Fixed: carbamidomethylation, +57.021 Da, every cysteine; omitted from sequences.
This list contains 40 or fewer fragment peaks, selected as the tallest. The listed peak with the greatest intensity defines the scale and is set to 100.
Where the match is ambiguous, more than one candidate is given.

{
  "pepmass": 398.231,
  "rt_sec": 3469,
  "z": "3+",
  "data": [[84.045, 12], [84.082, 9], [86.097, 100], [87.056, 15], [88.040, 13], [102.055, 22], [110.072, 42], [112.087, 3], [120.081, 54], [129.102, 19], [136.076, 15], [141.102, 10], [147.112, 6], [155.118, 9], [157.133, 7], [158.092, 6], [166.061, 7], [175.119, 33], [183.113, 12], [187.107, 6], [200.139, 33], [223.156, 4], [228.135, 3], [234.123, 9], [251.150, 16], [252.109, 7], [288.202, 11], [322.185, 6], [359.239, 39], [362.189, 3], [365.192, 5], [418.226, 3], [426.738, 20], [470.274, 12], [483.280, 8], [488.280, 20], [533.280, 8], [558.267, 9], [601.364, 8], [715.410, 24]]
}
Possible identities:
#1 NLLHNLEAIR	99%
Modifications: none; Elemental formula: C52H89N17O15; Calculated monoisotopic mass: 1191.6724 Da; Explained intensity: 69%; Cleavages seen: 8 of 9; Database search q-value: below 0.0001; Species: Myxococcus xanthus; Order not shown by the fragments: N1-L2
Interpreted peaks: [(84.045, "imm E-H2O"), (86.097, "imm L/I"), (87.056, "a1"), (102.055, "imm E"), (110.072, "imm H"), (112.087, "imm R-NH3"), (158.092, "y1-NH3"), (175.119, "y1"), (200.139, "a2"), (223.156, "int LH-CO"), (228.135, "b2"), (251.150, "int LH"), (252.109, "int HN"), (288.202, "y2"), (359.239, "y3"), (365.192, "int LHN"), (418.226, "y7-NH3++"), (426.738, "y7++"), (470.274, "y4-H2O"), (483.280, "y8++"), (488.280, "y4"), (601.364, "y5"), (715.410, "y6")]

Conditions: This sample is of Myxococcus xanthus DK 1622 origin. Conditions of this sample: strain: DK1622 derivative. Digestion was done with trypsin. Spectra were acquired on Q Exactive.